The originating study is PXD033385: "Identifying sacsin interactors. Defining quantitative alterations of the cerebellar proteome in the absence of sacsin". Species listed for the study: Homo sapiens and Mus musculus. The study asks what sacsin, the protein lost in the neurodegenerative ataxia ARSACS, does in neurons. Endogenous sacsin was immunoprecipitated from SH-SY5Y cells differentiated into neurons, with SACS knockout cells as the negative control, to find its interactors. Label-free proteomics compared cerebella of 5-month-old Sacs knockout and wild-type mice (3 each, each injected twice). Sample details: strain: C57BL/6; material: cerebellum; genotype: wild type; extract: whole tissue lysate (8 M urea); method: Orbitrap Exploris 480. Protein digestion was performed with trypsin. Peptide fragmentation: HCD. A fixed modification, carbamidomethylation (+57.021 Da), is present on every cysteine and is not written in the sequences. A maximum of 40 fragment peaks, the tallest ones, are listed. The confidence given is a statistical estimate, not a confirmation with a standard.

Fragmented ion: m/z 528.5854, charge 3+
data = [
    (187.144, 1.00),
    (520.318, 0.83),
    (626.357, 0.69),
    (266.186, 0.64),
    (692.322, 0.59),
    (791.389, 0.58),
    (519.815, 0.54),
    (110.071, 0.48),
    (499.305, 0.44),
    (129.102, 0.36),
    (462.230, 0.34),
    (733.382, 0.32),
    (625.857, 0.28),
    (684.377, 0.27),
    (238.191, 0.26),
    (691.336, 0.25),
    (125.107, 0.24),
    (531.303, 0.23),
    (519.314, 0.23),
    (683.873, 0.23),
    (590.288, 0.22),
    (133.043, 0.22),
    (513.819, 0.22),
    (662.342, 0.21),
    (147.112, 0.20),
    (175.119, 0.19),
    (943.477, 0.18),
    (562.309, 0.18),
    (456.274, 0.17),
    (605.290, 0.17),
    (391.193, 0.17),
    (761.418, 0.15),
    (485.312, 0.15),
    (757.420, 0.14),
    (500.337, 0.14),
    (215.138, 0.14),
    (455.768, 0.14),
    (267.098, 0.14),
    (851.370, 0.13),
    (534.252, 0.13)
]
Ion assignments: 175.119 y1, 391.193 y3, 462.230 y4, 590.288 y5, 691.336 y6, 851.370 y7, 531.303 b4, 662.342 b5, 733.382 b6, 133.043 Imm-C(cam)
Matches:
- VRQFMACTQASER [firm]
PTMs: only the fixed ones; Calculated mass: 1582.7344 Da; Backbone bonds with an ion: 8 of 12; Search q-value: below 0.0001; Protein's organism: Mus musculus